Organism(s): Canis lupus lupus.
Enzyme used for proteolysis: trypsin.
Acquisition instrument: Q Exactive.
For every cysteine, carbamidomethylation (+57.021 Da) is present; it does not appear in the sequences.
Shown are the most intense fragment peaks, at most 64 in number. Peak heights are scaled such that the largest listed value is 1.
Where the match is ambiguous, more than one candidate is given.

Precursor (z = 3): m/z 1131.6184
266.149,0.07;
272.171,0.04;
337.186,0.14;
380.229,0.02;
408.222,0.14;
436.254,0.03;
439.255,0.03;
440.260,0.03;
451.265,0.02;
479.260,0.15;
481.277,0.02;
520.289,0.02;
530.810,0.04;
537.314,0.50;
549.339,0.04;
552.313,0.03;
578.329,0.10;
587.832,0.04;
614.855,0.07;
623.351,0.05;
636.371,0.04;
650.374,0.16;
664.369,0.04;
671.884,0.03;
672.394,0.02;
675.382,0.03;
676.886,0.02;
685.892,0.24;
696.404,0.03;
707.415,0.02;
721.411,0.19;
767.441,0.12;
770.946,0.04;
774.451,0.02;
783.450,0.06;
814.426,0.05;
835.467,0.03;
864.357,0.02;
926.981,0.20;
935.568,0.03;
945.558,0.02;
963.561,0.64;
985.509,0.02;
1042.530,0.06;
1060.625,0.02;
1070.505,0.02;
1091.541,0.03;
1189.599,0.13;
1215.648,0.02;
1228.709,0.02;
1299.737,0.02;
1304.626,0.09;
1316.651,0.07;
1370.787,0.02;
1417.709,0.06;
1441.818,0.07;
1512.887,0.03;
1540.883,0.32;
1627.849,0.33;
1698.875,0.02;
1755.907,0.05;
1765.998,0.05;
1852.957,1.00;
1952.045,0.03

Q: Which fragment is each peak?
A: y2 +PR (272.171) | y4 +PA (440.260) | y5 +P (537.314) | y7 +FV (783.450) | y9 +SD (985.509) | y10 +G (1042.530) | y11 +F (1189.599) | y12 +D (1304.626) | y13 +L (1417.709) | y15 +PL (1627.849) | y15^2 (814.426) | y16 +A (1698.875) | y17 +G (1755.907) | y18 +P (1852.957) | y18^2 (926.981) | y25^2 (1215.648) | b8 (696.404) | b9 +A (767.441) | b11 +PV (963.561) | b12^2 +P (530.810) | b14 +PA (1228.709) | b14^2 (614.855) | b15 +A (1299.737) | b15^2 (650.374) | b16 +A (1370.787) | b16^2 (685.892) | b17 +A (1441.818) | b17^2 (721.411) | b18 +V (1540.883) | b18^2 (770.946) | b21 +PGA (1765.998) | y5-17 (520.289) | b5-17 (408.222) | b11-18 (945.558) | b16-18^2 (676.886) | a11 (935.568) | a18 (1512.887) | internal PPA (266.149) | internal PPAA (337.186) | internal PGAPL (436.254) | internal PLLD (439.255) | internal PPAAAA (479.260) | internal PAAAAV (481.277) | internal PGAPLL (549.339)

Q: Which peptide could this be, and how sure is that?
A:
1. KPAAGLSAAPVPPAAAAVPGAPLLDFGSDFVPPAPR	0.99

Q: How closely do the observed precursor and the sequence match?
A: Referenced to the computed m/z of 1131.6170, the error is +1.2 ppm.

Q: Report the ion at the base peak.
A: m/z 1852.957: y18, the last 18 residues (PGAPLLDFGSDFVPPAPR), charge 1+.

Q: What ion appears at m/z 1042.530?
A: m/z 1042.530 represents y10, namely the last 10 residues (GSDFVPPAPR), charge 1+.

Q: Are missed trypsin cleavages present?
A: It has none.